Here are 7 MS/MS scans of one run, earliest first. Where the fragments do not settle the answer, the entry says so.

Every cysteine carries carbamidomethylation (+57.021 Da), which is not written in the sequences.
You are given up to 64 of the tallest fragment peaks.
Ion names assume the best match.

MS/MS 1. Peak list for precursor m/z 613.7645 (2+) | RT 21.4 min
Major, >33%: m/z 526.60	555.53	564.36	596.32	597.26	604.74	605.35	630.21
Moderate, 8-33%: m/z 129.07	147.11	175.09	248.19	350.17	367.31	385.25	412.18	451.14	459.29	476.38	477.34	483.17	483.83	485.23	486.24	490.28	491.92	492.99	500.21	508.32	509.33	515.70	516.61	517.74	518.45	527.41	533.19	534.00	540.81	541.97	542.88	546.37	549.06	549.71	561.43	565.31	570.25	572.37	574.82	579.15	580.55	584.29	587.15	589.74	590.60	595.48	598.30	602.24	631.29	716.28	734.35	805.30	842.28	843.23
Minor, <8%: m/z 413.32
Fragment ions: precursor-H2O++ 604.74, y5 597.26, y9++ 526.60, b6 630.21, y2 248.19, y3 385.25, y5 isotope 598.30, y1 or a2 147.11, y6 734.35, b8 842.28, y10++ 570.25, b2 175.09, y1-H2O 129.07, y7 805.30, y4-NH3 or y8++ 483.17, b6 isotope 631.29, y4 500.21, b8 isotope 843.23
Candidate: SSSCAHPDHTK
Probability: 99%
Mods: only the fixed ones
Observed mass: 1225.514 Da
Residues whose order the peaks leave open: S3-C4, T10-K11

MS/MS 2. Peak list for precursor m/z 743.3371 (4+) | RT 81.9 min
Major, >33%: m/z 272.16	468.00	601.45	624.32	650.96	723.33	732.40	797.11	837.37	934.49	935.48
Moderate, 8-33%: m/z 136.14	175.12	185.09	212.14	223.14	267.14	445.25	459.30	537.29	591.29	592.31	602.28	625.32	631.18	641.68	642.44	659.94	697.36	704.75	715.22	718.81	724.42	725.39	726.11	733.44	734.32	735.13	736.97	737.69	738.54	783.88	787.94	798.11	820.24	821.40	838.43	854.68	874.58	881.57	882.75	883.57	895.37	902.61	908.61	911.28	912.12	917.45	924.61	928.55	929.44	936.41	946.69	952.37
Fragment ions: y8 934.49, y5 624.32, y8++ 468.00, b11++ 650.96, b13++ 797.11, y8 isotope 935.48, y6 723.33, y7 837.37, b12++ 732.40, b10++ 601.45, y5 isotope 625.32, y4 537.29, Imm-Y 136.14, y6 isotope 724.42, b14++ 854.68, b2 267.14, y8-NH3 917.45, y7 isotope 838.43, y1 175.12
Candidate: EHANDQQHIQVYEN(+0.98)GGSQPNVSSQFR
Probability: 80%
Other contenders: EHANDQQHIQVYENGGSQPN(+0.98)VSSQFR - 5%; something else - 15%
Observed mass: 2969.319 Da

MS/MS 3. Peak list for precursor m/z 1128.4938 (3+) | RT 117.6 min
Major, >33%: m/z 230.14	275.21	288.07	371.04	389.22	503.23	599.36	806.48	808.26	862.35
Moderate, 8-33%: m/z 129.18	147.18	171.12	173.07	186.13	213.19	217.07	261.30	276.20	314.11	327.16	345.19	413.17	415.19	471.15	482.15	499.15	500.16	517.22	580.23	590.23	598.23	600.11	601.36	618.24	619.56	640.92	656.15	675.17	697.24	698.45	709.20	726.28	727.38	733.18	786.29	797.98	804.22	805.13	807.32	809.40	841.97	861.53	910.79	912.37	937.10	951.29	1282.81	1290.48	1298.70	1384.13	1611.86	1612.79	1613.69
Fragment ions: y13++ 806.48, b4 389.22, y2 275.21, y6 808.26, y9++ 599.36, b3 288.07, b4-H2O 371.04, y4 503.23, y13 1611.86, y13 isotope 1612.79, y1 147.18, b6 or y5 618.24, b5-NH3 500.16, b8 804.22, b2 173.07, b5-H2O 499.15, b7 733.18, y18+++ 709.20, b5 517.22, y6 isotope 809.40, b8-H2O 786.29, y10 1298.70, y22+++ 841.97, y23++ 1290.48
Candidate: DGDTQTDAGGEPDSLGQQPTDTPYEW(+3.99)DLDKK
Probability: 85%
Other contenders: something else - 15%
Mods: oxidation to kynurenine on W26
Observed mass: 3382.460 Da
Residues whose order the peaks leave open: D1-G2, T6-D7, G10-D13, S14-Q18, P19-D21, P23-E25, W26-D27, L28-D29

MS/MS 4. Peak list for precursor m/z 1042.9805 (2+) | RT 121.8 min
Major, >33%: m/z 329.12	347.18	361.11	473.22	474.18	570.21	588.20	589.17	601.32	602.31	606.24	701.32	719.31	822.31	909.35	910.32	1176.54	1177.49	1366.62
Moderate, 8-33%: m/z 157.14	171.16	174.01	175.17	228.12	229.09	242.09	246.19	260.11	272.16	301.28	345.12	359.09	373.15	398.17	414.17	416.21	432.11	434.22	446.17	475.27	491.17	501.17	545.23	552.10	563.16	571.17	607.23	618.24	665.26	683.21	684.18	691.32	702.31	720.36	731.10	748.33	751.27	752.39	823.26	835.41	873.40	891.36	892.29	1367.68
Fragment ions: y4 473.22, b7 606.24, y8 or b9 909.35, y5 588.20, y11 1176.54, b8-H2O 701.32, y7 822.31, b4 347.18, b8 719.31, y11 isotope 1177.49, y4 isotope 474.18, y12 1366.62, y5 isotope 589.17, y5-H2O 570.21, b4-H2O 329.12, b5-H2O 416.21, y6 751.27, b3-H2O 228.12, b8-H2O isotope 702.31, y1 or b2 175.17, b7 isotope 607.23, b9-H2O or y8-H2O 891.36, a8 691.32, y12 isotope 1367.68, y7 isotope 823.26, y3 359.09, y1-H2O or b2-H2O 157.14, y6 isotope 752.39, y2 272.16, b8 isotope 720.36, b6 491.17, b3 246.19, b5 434.22
Candidate: SSATSGDIW(+3.99)PGLSAYDNSPR
Probability: 90%
Mods: oxidation to kynurenine on W9
Observed mass: 2083.946 Da
Residues whose order the peaks leave open: S1-A3, P10-S13, P19-R20

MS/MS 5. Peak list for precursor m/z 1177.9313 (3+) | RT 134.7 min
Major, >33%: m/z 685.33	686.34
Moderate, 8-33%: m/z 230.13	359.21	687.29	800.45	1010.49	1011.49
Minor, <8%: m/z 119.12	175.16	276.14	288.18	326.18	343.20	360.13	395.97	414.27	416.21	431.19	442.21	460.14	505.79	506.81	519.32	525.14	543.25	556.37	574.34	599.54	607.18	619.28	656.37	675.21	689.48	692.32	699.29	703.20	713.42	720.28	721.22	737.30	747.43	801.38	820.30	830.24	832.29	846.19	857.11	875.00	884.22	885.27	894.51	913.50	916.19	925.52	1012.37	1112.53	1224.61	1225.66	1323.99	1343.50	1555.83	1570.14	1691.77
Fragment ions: y6 685.33, y6 isotope 686.34, y9 1010.49, b2 230.13, y9 isotope 1011.49, y7 800.45, b3 359.21, y10++ 556.37, y9++ 505.79, y1 175.16, y8 913.50, b4-H2O 442.21, b4 460.14, y7 isotope 801.38, y3 416.21, b6-NH3 703.20, b15++ 875.00, b7-NH3 832.29, y11 1224.61, b16++ 925.52, y6++ 343.20, a6 692.32, y2 288.18, b14 1691.77, y11 isotope 1225.66, b5 607.18, b6 720.28
Candidate: TQETM(+15.99)LQ(+0.98)QRPSVFQGTNGTSVITPLDPTAQLR
Probability: 30%
Other contenders: TQETM(+15.99)LQQRPSVFQ(+0.98)GTNGTSVITPLDPTAQLR - 30%; TQETM(+15.99)LQQ(+0.98)RPSVFQGTNGTSVITPLDPTAQLR - 25%; TQETM(+15.99)LQQRPSVFQGTN(+0.98)GTSVITPLDPTAQLR - 10%
Observed mass: 3530.772 Da

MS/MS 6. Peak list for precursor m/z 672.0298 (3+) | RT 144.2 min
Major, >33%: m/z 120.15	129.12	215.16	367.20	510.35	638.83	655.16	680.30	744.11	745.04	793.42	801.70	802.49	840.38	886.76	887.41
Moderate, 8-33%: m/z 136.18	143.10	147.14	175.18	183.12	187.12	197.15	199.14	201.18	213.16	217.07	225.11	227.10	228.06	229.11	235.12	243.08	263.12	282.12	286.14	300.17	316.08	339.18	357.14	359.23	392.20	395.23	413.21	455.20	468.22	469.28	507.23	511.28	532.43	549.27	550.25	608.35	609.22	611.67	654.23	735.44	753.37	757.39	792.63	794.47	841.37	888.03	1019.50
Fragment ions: y15++ 886.76, a2 215.16, y12++ 744.11, y13++ 801.70, y10++ 638.83, y8++ 510.35, y6 793.42, y5 680.30, y4 549.27, b2 243.08, y1 175.18, b2-H2O 225.11, y8 1019.50, y6 isotope 794.47, b4-H2O 395.23, b4 413.21, b3-H2O 282.12, b3 300.17, b11++ 611.67, y3 359.23
Candidate: EIGIDPIKEPELMW(+3.99)LAR
Probability: 90%
Mods: oxidation to kynurenine on W14
Observed mass: 2013.068 Da
Residues whose order the peaks leave open: E1-I2, P6-I7, K8-E9, P10-E11, L15-A16

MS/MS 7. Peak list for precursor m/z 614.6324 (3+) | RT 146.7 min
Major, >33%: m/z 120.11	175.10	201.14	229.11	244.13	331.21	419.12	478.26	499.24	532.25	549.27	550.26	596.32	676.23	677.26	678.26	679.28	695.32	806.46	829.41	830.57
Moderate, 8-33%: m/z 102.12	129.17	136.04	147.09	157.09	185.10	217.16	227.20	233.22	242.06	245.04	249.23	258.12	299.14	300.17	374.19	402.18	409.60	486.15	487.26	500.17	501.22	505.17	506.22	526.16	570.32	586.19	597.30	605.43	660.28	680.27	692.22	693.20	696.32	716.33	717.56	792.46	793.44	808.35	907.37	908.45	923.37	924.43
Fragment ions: y4 478.26, y5 549.27, b3 419.12, y1 175.10, y6 677.26, y3 331.21, Imm-F 120.11, y7 806.46, b4 532.25, b2 229.11, y5 isotope 550.26, a2 201.14, b6 792.46, b7 907.37, y1-H2O 157.09, b7 isotope 908.45, b6 isotope 793.44
Candidate: NNW(+3.99)IFIDEEQAFGVR
Probability: 90%
Mods: oxidation to kynurenine on W3
Observed mass: 1840.875 Da
Residues whose order the peaks leave open: F5-I6, G13-V14

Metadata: Peptides were produced with trypsin as the protease. The peptide ions were fragmented by HCD. Fragment masses are of low resolution, good to about 0.5 m/z.